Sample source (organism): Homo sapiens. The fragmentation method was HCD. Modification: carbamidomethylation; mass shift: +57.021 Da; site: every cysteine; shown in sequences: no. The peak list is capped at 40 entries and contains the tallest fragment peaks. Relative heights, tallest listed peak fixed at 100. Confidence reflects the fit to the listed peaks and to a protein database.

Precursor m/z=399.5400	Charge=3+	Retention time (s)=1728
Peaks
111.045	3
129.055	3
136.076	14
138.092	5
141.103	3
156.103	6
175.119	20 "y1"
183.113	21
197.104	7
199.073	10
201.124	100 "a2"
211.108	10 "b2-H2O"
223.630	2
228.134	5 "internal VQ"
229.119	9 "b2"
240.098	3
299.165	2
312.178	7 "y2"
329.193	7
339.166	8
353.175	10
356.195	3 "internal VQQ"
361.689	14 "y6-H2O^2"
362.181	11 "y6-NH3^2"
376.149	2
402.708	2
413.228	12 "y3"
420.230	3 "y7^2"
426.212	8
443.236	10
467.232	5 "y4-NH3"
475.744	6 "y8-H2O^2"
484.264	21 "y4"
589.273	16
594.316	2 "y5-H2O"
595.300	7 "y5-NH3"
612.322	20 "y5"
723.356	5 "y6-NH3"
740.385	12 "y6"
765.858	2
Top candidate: DLEVQQATHR
Estimated confidence: very strong
Mods: none | Molecular formula: C49H81N17O18 | Precursor mass error: +3.0 ppm | Explained intensity: 66% | Bond coverage: 8 of 9 | Protein match: Ataxin-1 (ATXN1, P54253) | Protein's organism: Homo sapiens | Observed mass: 1195.598 Da